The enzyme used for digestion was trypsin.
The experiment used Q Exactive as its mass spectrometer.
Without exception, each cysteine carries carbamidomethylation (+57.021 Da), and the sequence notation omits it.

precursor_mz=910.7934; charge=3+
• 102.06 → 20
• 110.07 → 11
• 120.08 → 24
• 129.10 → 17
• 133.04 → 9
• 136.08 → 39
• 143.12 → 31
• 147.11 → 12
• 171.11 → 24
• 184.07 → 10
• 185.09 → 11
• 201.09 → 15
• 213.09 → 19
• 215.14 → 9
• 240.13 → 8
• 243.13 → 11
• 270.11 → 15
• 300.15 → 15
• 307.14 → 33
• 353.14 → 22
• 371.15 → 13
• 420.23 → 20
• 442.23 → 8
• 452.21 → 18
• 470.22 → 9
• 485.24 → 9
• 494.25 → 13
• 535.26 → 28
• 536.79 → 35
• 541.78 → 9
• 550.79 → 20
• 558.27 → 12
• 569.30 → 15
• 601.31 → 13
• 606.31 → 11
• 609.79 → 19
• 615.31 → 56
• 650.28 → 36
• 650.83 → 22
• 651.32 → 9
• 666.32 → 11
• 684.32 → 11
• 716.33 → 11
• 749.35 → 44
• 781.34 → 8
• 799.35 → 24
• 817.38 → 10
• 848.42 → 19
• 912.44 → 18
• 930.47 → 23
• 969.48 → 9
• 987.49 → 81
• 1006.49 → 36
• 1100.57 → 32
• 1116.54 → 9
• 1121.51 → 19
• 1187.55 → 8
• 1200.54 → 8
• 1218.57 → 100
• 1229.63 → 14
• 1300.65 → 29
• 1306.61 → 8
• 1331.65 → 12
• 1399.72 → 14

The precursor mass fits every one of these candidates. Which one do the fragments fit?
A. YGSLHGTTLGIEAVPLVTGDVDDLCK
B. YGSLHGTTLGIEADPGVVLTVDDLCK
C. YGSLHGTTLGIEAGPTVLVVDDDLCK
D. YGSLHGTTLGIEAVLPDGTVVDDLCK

YGSLHGTTLGIEAVLPDGTVVDDLCK, option D.

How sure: 99%
Assigned peaks:
147.11 → y1
307.14 → y2
420.23 → y3
535.26 → y4
650.28 → y5
749.35 → y6
848.42 → y7
1006.49 → y9
1121.51 → y10
1218.57 → y11
609.79 → y11^2
1331.65 → y12
666.32 → y12^2
558.27 → b5
817.38 → b8
930.47 → b9
987.49 → b10
494.25 → b10^2
1100.57 → b11
550.79 → b11^2
615.31 → b12^2
1300.65 → b13
650.83 → b13^2
1399.72 → b14
129.10 → y1-H2O
969.48 → b10-H2O
485.24 → b10-H2O^2
541.78 → b11-H2O^2
606.31 → b12-H2O^2
143.12 → internal LG-CO
171.11 → internal LG
185.09 → internal PD-CO
201.09 → internal EA
213.09 → internal PD
215.14 → internal TL
243.13 → internal IE
270.11 → internal PDG
300.15 → internal GIE
371.15 → internal PDGT
569.30 → internal PDGTVV
102.06 → immonium E
110.07 → immonium H
133.04 → immonium C(cam)
136.08 → immonium Y